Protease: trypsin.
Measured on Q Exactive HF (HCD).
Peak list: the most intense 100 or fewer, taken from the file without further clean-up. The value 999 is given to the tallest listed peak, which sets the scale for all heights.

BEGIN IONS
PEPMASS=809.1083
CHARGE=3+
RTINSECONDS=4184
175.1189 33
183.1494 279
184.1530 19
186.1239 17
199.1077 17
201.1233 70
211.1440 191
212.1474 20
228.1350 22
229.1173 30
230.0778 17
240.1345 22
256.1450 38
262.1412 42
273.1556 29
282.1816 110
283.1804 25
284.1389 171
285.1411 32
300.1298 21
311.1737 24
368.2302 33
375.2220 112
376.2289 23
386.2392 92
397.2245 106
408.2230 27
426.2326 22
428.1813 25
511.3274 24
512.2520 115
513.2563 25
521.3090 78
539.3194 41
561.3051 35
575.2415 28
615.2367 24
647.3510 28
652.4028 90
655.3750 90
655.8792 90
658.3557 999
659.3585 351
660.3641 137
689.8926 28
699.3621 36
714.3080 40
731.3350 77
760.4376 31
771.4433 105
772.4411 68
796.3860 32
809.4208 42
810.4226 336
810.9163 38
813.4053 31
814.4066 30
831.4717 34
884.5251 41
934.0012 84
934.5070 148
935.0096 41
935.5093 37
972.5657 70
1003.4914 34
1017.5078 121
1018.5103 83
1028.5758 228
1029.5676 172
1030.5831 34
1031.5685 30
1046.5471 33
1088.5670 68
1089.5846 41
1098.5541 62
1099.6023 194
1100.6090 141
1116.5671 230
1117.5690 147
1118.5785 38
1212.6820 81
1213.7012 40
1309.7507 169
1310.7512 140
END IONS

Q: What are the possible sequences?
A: SGKLPTDNFGVPLAGSLIPWIDK
Estimated probability: 0.99

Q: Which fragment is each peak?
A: 183.15: int(LP-CO); 184.15: int(LP-CO) M+1; 186.12: int(GK); 199.11: int(PT); 201.12: int(SL); 211.14: int(LP); 212.15: int(LP) M+1; 229.12: int(ID); 230.08: int(DN); 256.15: int(PW-CO); 262.14: y2; 273.16: b3; 282.18: int(PLA); 284.14: int(PW); 285.14: int(PW) M+1; 368.23: b4-H2O; 375.22: y3; 376.23: y3 M+1; 386.24: b4; 397.22: int(IPW); 426.23: int(PLAGS); 512.25: int(PWID); 513.26: int(PWID) M+1; 539.32: int(PLAGSL); 561.31: y4; 575.24: int(PTDNF); 655.38: y12 2+; 655.88: y12 2+ M+1; 658.36: y5; 659.36: y5 M+1; 660.36: y5 M+2; 699.36: b7; 771.44: y6; 772.44: y6 M+1; 796.39: b8-NH3; 813.41: b8; 814.41: b8 M+1; 884.53: y7; 1017.51: b10; 1018.51: b10 M+1; 1028.58: y9; 1088.57: a11; 1098.55: b11-H2O; 1099.60: y10; 1100.61: y10 M+1; 1116.57: b11; 1117.57: b11 M+1; 1118.58: b11 M+2; 1212.68: y11; 1309.75: y12; 1310.75: y12 M+1

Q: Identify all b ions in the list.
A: b3, b4, b7, b8, b10 and b11.